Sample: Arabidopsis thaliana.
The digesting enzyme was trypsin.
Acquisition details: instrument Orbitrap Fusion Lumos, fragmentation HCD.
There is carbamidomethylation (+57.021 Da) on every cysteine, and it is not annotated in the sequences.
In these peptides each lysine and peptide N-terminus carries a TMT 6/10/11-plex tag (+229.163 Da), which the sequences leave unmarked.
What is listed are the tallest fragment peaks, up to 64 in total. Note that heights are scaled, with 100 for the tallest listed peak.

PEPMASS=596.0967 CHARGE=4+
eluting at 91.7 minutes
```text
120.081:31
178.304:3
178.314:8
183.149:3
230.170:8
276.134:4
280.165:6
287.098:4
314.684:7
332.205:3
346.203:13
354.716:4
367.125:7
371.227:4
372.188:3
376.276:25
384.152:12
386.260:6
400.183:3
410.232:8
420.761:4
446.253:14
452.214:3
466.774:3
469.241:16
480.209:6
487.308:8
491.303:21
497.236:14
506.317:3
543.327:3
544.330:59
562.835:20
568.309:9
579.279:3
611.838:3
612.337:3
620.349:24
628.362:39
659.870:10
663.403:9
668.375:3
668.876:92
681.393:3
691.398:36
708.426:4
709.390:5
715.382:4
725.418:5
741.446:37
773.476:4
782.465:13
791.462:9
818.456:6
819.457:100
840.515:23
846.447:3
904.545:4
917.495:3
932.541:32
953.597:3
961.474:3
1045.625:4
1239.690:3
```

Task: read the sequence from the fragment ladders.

Precursor m/z = 596.0967, charge = 4+, neutral mass = 2380.358 Da.

For the y series, read from the C-terminus and start from water plus a proton (19.018):
y1 376.276: +357.258 = K(+229.16)
y2 491.303: +115.027 = D
y3 628.362: +137.059 = H
y4 741.446: +113.084 = L/I
y5 840.515: +99.069 = V
y6 953.597: +113.082 = L/I
y 1239.690: +286.093 = a gap (residues unknown)
From: last y ion; to: whole peptide (MH+); difference: 1141.67 = a gap (residues unknown)

b fragments, read from the N-terminus, starting with one proton (1.007):
b 386.260: +385.253 = a mass that would fit R, or G + V, after taking off the terminal +229.16
b 487.308: +101.048 = T
b 544.330: +57.022 = G
b 691.398: +147.068 = F
b 819.457: +128.059 = Q
b 932.541: +113.084 = L/I
b 1045.625: +113.084 = L/I

The complement of y 1239.690 lies 97.06 from b 1045.625: P

Reading, N- to C-terminus: {385.253}TGFQLLP{286.093}LVLHDK (unresolved stretches are given as masses). Leu and Ile weigh the same, so both are written L.

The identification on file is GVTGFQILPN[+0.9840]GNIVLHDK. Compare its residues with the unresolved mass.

The gap of 385.253 is [+229.1629]-GV, calculated 385.253.
The gap of 286.093 is N[+0.9840]GN, calculated 286.091.
Its calculated mass is 2380.352 Da, and the precursor gives 2380.358.

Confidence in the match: very high
Matched peaks: 120.08 [imm. F], 230.17 [cleaved tag], 276.13 [int. FQ], 287.10 [int. N[+0.9840]GN], 314.68 [y3^2], 371.23 [y4^2], 376.28 [y1], 384.15 [int. PN[+0.9840]GN], 386.26 [b2], 400.18 [int. N[+0.9840]GNI], 420.76 [y5^2], 446.25 [y10^3], 487.31 [b3], 491.30 [y2], 497.24 [int. PN[+0.9840]GNI], 544.33 [b4], 562.84 [y8^2], 611.84 [y9-NH3^2], 612.34 [y9-NH3^2 M+1], 620.35 [y9^2], 628.36 [y3], 659.87 [y10-H2O^2], 663.40 [a5], 668.88 [y10^2], 691.40 [b5], 725.42 [y11^2], 741.45 [y4], 791.46 [a6], 819.46 [b6], 840.52 [y5], 904.55 [a7], 932.54 [b7], 953.60 [y6], 1045.63 [b8], 1239.69 [y9]